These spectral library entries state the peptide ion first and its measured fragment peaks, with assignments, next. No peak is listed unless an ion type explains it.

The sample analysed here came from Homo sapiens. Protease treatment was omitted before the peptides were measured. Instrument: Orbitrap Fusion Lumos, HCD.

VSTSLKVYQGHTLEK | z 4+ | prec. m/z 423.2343
110.071	24	imm. H
129.102	100	y1-H2O
130.086	15	y1-NH3
136.076	33	imm. Y
147.113	14	y1
159.113	12	a2
161.092	20	internal ST-CO
171.076	9	internal ST-H2O
187.108	8	b2
189.087	13	internal ST
215.139	8	internal TL
242.186	6	internal LK
258.145	7	y2-H2O
276.155	9	y2
314.176	6	y5++
389.239	6	y3
428.285	9	internal SLKV
439.751	8	b8++
468.259	7	y12+++
473.258	10	y4-NH3
490.287	12	y4
501.942	10	y13+++
530.955	8	y14+++
531.288	9	y14+++ isotope
537.782	7	y9++
601.830	19	y10++
627.348	10	y5
658.372	6	y11++
684.368	21	y6
701.886	18	y12++
795.402	6	y7-NH3
975.490	21	y8
1074.558	14	y9
Reliability: 0.99

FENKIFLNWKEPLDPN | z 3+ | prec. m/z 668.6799
120.081	16	imm. F
133.061	8	y1
159.092	7	imm. W
183.149	4	internal PL-CO
211.144	2	internal PL
213.087	24	y2-NH3
230.113	100	y2
243.145	7	internal NK
249.123	10	a2
277.118	8	b2
301.129	2	internal NW
315.182	3	internal WK
326.171	17	internal PLD
328.114	2	y3-NH3
345.140	10	y3
391.161	4	b3
455.213	3	internal EPLD
502.228	2	b4-NH3
519.256	7	b4
555.276	3	y5
558.267	4	internal NWKE
614.330	5	b5-H2O
615.318	2	b5-NH3
632.341	14	b5
725.380	8	b11++
773.904	3	b12++
779.410	10	b6
812.416	4	y7
830.451	3	b13++
879.451	4	b14-NH3++
887.963	18	b14++
892.493	7	b7
989.511	2	b8-NH3
1006.536	4	b8
1175.585	2	b9-NH3
1192.614	4	b9
1320.710	2	b10
1431.740	2	b11-H2O
1432.738	3	b11-NH3
1449.753	4	b11
Reliability: 0.99